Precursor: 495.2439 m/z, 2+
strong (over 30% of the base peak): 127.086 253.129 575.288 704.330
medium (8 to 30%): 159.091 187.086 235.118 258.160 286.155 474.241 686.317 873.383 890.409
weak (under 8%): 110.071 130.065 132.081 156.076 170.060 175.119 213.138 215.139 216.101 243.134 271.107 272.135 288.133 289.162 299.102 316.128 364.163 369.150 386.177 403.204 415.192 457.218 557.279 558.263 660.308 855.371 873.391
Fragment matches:
y1 +R	175.12
y2 +N	289.16
y3 +N	403.20
y4 +A	474.24
y5 +T	575.29
y6 +E	704.33
y7 +W	890.41
b2 +VW	286.16
b3 +E	415.19
y2-NH3	272.14
y3-NH3	386.18
y4-NH3	457.22
y5-H2O	557.28
y5-NH3	558.26
y6-H2O	686.32
y7-NH3	873.38
a2	258.16
internal WE-CO	288.13
internal WE	316.13
immonium W	159.09
Proposed peptides:
- VWETANNR, probability 0.99
Modified residues: none
Bond coverage: 7 of 7
Measured neutral mass: 988.473 Da
Residues whose order the peaks leave open: none

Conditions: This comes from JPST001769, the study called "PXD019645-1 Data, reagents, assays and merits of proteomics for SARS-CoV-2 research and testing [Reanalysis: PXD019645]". Enzyme used for proteolysis: trypsin. Which instrument? Orbitrap Fusion Lumos.